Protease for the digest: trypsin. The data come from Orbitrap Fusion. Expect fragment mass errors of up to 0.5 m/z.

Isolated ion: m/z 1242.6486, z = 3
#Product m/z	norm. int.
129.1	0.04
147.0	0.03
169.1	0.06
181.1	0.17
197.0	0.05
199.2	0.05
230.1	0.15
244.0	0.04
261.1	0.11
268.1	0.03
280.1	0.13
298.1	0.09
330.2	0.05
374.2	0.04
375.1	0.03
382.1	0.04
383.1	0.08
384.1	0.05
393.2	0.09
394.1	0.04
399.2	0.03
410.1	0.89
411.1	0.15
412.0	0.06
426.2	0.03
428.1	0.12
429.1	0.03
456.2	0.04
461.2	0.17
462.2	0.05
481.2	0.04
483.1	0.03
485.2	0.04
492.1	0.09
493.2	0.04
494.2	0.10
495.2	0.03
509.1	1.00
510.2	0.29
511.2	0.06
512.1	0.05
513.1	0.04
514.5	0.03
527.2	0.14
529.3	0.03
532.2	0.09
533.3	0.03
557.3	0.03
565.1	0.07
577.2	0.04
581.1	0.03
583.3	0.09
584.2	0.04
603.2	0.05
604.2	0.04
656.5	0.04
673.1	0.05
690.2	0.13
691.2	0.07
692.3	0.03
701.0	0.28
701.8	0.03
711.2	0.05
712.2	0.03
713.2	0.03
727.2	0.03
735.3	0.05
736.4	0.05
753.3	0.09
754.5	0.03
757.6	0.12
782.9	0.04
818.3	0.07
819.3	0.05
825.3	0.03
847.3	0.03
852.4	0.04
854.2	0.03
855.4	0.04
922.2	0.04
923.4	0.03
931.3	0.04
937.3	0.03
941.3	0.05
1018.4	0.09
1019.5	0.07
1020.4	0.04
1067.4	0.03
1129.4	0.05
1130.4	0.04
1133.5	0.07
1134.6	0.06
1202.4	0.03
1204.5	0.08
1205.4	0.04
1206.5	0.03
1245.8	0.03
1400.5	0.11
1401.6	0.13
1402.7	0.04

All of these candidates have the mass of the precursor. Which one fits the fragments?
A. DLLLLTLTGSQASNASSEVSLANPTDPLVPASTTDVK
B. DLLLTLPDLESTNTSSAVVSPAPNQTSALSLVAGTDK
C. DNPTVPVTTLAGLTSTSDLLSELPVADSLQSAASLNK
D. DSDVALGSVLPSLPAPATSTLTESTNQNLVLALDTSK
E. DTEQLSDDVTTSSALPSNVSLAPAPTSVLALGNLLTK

Candidate C, DNPTVPVTTLAGLTSTSDLLSELPVADSLQSAASLNK.

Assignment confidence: near certain
Annotation: y1 +K at 147.0, y2 +N at 261.1, y3 +L at 374.2, y4 +S at 461.2, y5 +A at 532.2, y6 +A at 603.2, y10 at 1018.4, y11 +D at 1133.5, y12 +A at 1204.5, y14 +PV at 1400.5, y14++ at 701.0, y15++ +L at 757.6, y28++ at 1401.6, b2 +DN at 230.1, b4 +PT at 428.1, b5 +V at 527.2, y1-H2O at 129.1, y2-NH3 at 244.0, b4-H2O at 410.1, b5-H2O at 509.1, b4 isotope at 429.1, y4 isotope at 462.2, y5 isotope at 533.3, y10 isotope at 1019.5, y11 isotope at 1134.6, y12 isotope at 1205.4